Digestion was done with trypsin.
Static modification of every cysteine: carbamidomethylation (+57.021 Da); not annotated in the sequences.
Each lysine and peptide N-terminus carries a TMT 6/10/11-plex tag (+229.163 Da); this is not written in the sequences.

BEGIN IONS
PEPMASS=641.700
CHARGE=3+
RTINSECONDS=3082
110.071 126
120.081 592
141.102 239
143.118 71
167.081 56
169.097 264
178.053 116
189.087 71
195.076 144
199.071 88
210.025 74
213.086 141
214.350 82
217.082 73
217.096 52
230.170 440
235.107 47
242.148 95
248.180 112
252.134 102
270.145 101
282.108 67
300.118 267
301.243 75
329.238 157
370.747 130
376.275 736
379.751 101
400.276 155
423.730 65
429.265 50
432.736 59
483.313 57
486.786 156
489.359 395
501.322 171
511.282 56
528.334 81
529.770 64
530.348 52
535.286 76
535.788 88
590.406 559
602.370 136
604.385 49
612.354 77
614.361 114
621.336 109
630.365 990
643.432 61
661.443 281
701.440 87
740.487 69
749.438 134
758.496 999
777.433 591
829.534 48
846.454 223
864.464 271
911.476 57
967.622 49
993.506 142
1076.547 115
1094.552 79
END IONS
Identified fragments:
758.496,y5
630.365,b4
376.275,y1
120.081,imm F
777.433,b5
590.406,y3
230.170,cleaved tag
489.359,y2
661.443,y4
864.464,b6
169.097,internal AP
141.102,internal AP-CO
846.454,b6-H2O
501.322,b3
329.238,b1
400.276,b2
993.506,b7
602.370,a4
749.438,a5
370.747,y5-H2O^2
1076.547,b8-H2O
252.134,internal TAP-H2O
270.145,internal TAP
379.751,y5^2
199.071,internal SE-H2O
1094.552,b8
612.354,b4-H2O
301.243,a1
217.082,internal SE
189.087,internal SE-CO
740.487,y5-H2O
643.432,y4-H2O
483.313,b3-H2O
217.096,internal FS-H2O
829.534,y6
235.107,internal FS
Candidates:
1) VATEFSETAPATLK (confidence 0.99)
Chemical formula: C81[13C]8H145N17[15N]2O27 | Bond coverage: 13 of 13